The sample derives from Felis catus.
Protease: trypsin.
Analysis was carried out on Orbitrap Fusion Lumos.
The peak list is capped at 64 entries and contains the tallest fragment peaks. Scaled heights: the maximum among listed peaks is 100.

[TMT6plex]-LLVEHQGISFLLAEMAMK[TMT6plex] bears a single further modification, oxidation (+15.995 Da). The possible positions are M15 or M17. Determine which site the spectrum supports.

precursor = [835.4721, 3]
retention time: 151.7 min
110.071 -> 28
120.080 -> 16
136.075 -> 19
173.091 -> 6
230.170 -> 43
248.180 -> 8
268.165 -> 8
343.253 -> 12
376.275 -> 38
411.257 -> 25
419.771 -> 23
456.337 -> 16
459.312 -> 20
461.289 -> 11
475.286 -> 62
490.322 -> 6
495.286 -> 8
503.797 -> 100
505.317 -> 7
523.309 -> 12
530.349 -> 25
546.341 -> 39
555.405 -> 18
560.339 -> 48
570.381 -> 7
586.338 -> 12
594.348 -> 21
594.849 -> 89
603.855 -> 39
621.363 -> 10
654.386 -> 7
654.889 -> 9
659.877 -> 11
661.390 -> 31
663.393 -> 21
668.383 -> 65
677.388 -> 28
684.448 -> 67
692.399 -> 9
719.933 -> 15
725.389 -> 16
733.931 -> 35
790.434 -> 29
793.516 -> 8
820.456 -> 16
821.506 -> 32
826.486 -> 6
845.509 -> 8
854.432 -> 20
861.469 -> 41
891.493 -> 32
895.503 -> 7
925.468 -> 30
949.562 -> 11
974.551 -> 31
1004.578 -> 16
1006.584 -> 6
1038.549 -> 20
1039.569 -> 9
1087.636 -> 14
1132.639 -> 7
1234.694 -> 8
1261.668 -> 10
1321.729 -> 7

What is seen for y2 at 523.309 and y3 at 594.348 fits M17 and does not fit M15. The modified residue is M17: [TMT6plex]-LLVEHQGISFLLAEMAM[Oxidation]K[TMT6plex].

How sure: very high, 99%
Identified fragments: imm(H) at 110.07 | imm(F) at 120.08 | cleaved tag at 230.17 | b1 at 343.25 | y1 at 376.28 | b5(2+) at 411.26 | b2 at 456.34 | y2-CH4SO at 459.31 | b6(2+) at 475.29 | b7-NH3(2+) at 495.29 | b7(2+) at 503.80 | y2 at 523.31 | y3-CH4SO at 530.35 | b3 at 555.41 | b8(2+) at 560.34 | y3 at 594.35 | b9-H2O(2+) at 594.85 | b9(2+) at 603.86 | y4-CH4SO at 661.39 | b10-H2O(2+) at 668.38 | b10(2+) at 677.39 | b4 at 684.45 | y4 at 725.39 | b11(2+) at 733.93 | y5-CH4SO at 790.43 | a5 at 793.52 | b5 at 821.51 | y5 at 854.43 | y6-CH4SO at 861.47 | y6 at 925.47 | b6 at 949.56 | y7-CH4SO at 974.55 | b7 at 1006.58 | y7 at 1038.55 | y8-CH4SO at 1087.64 | y10-CH4SO at 1321.73